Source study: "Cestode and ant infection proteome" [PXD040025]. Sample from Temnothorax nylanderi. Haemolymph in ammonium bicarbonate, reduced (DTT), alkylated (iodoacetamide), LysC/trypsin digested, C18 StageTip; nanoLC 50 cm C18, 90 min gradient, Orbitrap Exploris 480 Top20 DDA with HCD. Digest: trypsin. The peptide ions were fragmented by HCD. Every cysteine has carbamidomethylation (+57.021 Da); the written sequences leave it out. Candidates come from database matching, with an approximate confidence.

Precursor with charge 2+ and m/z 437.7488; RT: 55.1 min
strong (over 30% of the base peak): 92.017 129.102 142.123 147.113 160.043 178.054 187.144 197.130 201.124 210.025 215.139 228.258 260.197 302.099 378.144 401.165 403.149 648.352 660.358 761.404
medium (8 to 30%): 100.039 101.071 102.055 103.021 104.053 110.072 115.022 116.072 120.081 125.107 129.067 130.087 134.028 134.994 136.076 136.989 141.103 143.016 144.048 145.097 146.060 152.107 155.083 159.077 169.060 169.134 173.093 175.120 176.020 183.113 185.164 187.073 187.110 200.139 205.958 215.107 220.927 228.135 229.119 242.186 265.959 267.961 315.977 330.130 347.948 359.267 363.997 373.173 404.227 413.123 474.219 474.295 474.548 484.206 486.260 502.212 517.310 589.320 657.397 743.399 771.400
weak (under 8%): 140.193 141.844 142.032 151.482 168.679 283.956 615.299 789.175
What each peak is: 147.11 y1 +K | 260.20 y2 +L | 359.27 y3 +V | 474.30 y4 +D | 589.32 y5 +D | 660.36 y6 +A | 761.40 y7 +T | 215.14 b2 +LT | 615.30 b6 | 129.10 y1-H2O | 130.09 y1-NH3 | 242.19 y2-H2O | 743.40 y7-H2O | 197.13 b2-H2O | 187.14 a2 | 302.10 internal-ADD | 330.13 internal-DDV | 401.17 internal-ADDV | 403.15 internal-TADD
Top candidate: LTADDVLK [99%]
Modifications: none
Molecular formula: C38H67N9O14
Monoisotopic mass: 873.4807 Da
Intensity explained: 37%
Cleavages seen: 7 of 7
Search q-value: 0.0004
Protein: Pyruvate carboxylase (LOC112460703, A0A6J1QJE7)
Location: 944-951
Measured neutral mass: 873.483 Da